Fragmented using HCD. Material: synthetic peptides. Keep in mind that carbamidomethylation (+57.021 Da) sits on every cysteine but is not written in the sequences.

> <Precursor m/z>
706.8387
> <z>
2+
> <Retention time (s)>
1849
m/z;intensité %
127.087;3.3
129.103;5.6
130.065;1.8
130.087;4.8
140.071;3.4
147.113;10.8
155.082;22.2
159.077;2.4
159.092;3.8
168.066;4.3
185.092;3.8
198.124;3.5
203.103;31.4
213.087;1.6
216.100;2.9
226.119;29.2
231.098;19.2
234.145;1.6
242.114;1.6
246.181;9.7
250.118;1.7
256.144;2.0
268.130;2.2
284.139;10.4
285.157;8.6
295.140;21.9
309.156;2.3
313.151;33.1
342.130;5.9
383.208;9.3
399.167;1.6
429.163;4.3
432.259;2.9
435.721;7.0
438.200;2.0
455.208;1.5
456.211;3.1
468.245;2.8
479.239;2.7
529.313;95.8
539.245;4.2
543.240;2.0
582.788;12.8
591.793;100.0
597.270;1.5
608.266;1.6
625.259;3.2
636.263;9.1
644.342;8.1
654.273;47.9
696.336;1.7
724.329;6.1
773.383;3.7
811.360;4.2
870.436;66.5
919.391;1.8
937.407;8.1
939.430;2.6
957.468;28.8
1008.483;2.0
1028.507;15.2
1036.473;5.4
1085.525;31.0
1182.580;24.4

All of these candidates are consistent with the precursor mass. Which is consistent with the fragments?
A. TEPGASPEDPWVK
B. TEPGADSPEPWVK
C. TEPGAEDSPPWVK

Option A, TEPGASPEDPWVK.

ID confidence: 0.99
Peak annotations:
147.113: y(1)
246.181: y(2)
432.259: y(3)
529.313: y(4)
644.342: y(5)
773.383: y(6)
870.436: y(7)
435.721: y(7)^2+
957.468: y(8)
479.239: y(8)^2+
1028.507: y(9)
1085.525: y(10)
1182.580: y(11)
591.793: y(11)^2+
231.098: b(2)
456.211: b(5)
543.240: b(6)
129.103: y(1)-H2O
130.087: y(1)-NH3
582.788: y(11)-H2O^2+
213.087: b(2)-H2O
438.200: b(5)-H2O
203.103: a(2)
127.087: int PG-CO
155.082: int PG
159.077: int AS
185.092: int SP
216.100: int GAS
226.119: int PGA
256.144: int PW-CO
284.139: int PW
313.151: int PGAS
342.130: int PED
383.208: int PWV
399.167: int DPW
429.163: int SPED
539.245: int PGASPE
625.259: int PEDPW
724.329: int PEDPWV
159.092: immonium W